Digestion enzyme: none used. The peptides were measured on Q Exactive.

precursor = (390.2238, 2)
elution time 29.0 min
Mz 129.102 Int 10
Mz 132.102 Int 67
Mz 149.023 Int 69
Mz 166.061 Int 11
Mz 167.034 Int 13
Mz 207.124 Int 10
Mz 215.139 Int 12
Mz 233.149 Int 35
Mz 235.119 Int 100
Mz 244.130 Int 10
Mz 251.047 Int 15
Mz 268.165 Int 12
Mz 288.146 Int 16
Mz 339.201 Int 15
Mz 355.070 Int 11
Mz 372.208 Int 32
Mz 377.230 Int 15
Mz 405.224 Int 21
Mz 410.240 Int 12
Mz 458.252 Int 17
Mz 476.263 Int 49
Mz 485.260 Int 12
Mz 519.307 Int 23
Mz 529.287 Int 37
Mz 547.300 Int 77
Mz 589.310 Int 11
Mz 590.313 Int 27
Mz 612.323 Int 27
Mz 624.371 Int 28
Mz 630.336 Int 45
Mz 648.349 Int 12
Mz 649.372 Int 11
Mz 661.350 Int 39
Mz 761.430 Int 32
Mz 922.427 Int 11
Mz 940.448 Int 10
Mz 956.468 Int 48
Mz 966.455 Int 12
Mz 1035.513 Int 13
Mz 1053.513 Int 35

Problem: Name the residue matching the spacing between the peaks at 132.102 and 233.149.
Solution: Measured gap 101.047 versus residue mass 101.048: a match to threonine (T).

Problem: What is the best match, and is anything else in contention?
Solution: HPAVAATL
Confidence in the match: 0.99

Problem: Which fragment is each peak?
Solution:
m/z 132.102: y1
m/z 207.124: a2
m/z 215.139: y2-H2O
m/z 233.149: y2
m/z 235.119: b2
m/z 244.130: int(AAT)
m/z 268.165: int(PAV)
m/z 288.146: b3-H2O
m/z 339.201: int(PAVA)
m/z 377.230: a4
m/z 405.224: b4
m/z 410.240: int(PAVAA)
m/z 458.252: b5-H2O
m/z 476.263: b5
m/z 519.307: a6
m/z 529.287: b6-H2O
m/z 547.300: b6
m/z 624.371: y7-H2O
m/z 630.336: b7-H2O
m/z 648.349: b7

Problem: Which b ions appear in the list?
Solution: b2, b4, b5, b6 and b7.

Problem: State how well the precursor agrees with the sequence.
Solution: Expected m/z 390.2241; deviation -0.9 ppm.

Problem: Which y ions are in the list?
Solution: y1 and y2.

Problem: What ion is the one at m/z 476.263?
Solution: m/z 476.263 is b5: the first 5 residues (HPAVA), charge 1+.